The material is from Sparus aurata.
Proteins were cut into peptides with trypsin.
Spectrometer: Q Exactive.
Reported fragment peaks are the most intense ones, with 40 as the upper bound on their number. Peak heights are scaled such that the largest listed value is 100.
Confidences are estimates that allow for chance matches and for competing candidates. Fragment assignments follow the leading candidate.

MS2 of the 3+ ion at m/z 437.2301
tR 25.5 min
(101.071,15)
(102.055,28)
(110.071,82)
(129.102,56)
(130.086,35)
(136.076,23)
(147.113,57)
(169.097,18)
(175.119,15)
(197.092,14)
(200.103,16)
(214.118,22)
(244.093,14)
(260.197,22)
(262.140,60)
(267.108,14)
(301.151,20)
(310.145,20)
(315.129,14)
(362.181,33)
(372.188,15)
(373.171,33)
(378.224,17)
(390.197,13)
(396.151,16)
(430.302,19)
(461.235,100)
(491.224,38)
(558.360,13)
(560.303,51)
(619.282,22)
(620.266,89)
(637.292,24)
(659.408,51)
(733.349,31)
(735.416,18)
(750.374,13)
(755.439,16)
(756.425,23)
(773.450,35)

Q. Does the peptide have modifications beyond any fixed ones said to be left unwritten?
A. No, there is none to report.

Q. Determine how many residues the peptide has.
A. 11 residues long.

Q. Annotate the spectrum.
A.
147.113	y1
262.140	y2
390.197	y3
461.235	y4
560.303	y5
637.292	b5
750.374	b6
129.102	y1-H2O
130.086	y1-NH3
372.188	y3-H2O
373.171	y3-NH3
362.181	b3-NH3
491.224	b4-NH3
619.282	b5-H2O
620.266	b5-NH3
310.145	b5-H2O++
733.349	b6-NH3
101.071	a1
200.103	int(AQ)
244.093	int(QD)
267.108	int(HE)
315.129	int(AQD)
396.151	int(HEE)
102.055	immonium E
110.071	immonium H

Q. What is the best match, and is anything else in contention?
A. QLHEELVAQDK (very high)

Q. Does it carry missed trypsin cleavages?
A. No missed cleavages.

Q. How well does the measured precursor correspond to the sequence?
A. By calculation the m/z is 437.2297, which means an error of +0.8 ppm.

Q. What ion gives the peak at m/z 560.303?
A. For m/z 560.303, the assignment is y5: the last 5 residues (VAQDK), charge 1+.

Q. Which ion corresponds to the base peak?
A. The signal at m/z 461.235 corresponds to y4, namely the last 4 residues (AQDK), charge 1+.